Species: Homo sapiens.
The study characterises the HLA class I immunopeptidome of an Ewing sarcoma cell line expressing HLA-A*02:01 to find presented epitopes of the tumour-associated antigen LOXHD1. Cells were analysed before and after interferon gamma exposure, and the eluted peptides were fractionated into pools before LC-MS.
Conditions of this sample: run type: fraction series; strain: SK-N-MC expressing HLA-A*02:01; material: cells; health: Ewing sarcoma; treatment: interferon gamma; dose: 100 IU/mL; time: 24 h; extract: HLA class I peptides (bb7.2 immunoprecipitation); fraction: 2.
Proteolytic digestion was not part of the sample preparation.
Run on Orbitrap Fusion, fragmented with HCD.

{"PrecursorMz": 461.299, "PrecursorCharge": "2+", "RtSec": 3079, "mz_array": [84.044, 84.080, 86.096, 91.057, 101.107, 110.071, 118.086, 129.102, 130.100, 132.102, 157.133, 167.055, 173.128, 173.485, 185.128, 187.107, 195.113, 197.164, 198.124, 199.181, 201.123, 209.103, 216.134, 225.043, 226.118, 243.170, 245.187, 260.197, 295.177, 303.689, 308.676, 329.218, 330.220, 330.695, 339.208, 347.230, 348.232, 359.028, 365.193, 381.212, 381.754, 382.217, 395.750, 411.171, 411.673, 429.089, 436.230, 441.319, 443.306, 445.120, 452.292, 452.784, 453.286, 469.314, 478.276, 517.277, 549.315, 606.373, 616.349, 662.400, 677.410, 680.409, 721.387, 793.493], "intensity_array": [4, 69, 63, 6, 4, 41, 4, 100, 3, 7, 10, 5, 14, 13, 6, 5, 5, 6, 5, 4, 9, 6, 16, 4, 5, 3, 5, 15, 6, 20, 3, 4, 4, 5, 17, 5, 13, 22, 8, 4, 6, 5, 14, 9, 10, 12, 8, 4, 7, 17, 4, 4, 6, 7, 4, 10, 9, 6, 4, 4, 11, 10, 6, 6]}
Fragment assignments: y1 at 132.102 | y2 at 245.187 | y4 at 453.286 | y7 at 680.409 | y8 at 793.493 | b5 at 469.314 | b6 at 606.373 | b6++ at 303.689 | b7 at 677.410 | b7++ at 339.208 | b8++ at 395.750 | b6-NH3++ at 295.177 | b7-NH3++ at 330.695 | a1 at 101.107 | a5 at 441.319 | precursor-H2O++ at 452.292 | precursor-NH3++ at 452.784 | int. AGVH at 365.193 | imm. K-NH3 at 84.080 | imm. L/I at 86.096 | imm. H at 110.071
Sequence: KLAGVHALL
Estimated probability: 0.99
Formula: C43H76N12O10
Calculated monoisotopic mass: 920.5807 Da
Backbone bonds with an ion: 6 of 8
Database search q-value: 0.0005
Protein's organism: Homo sapiens
Observed mass: 920.583 Da
Order not shown by the fragments: A3-V5